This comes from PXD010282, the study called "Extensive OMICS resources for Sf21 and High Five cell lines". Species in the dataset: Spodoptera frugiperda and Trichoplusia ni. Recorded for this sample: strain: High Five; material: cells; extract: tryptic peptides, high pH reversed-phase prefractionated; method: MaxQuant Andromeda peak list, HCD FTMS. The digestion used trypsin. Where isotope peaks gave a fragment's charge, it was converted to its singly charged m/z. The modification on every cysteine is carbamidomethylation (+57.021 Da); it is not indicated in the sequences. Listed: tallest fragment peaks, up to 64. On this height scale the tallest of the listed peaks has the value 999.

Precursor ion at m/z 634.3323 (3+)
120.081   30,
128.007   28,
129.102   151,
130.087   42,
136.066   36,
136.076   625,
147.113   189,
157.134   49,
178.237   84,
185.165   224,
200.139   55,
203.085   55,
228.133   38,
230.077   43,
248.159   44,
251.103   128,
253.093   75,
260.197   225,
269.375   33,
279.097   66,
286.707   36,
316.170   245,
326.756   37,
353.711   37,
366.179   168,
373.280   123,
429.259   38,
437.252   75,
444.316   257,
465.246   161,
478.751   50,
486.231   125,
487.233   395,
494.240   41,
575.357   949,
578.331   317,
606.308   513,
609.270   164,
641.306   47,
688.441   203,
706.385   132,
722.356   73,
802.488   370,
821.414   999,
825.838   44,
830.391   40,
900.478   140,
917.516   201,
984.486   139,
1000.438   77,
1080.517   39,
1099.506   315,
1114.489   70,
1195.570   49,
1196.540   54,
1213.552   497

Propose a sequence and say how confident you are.
#1 VLDHIGADYDNIMALLK (99%)

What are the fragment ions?
y1-H2O at 129.102 | y1-NH3 at 130.087 | immonium Y at 136.076 | y1 at 147.113 | a2 at 185.165 | NI-CO internal at 200.139 | MA internal at 203.085 | NI internal at 228.133 | DN internal at 230.077 | DY-CO internal at 251.103 | DH internal at 253.093 | y2 at 260.197 | DY internal at 279.097 | IMA internal at 316.170 | LDH internal at 366.179 | y3 at 373.280 | a4 at 437.252 | y4 at 444.316 | b4 at 465.246 | y5 at 575.357 | b5 at 578.331 | y6 at 688.441 | b7 at 706.385 | y7 at 802.488 | b8 at 821.414 | y8-NH3 at 900.478 | y8 at 917.516 | b9 at 984.486 | b10 at 1099.506 | b11 at 1213.552

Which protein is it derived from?
Uncharacterized protein LOC113506914 (LOC113506914, A0A7E5WYK3, Trichoplusia ni), residues 380 to 396.

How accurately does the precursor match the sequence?
By calculation the m/z is 634.3328, which means an error of -0.7 ppm.

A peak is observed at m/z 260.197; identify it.
At m/z 260.197: y2, corresponding to the last 2 residues (LK), charge 1+.

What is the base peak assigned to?
The ion b8 gives the peak at m/z 821.414; it corresponds to the first 8 residues (VLDHIGAD), charge 1+.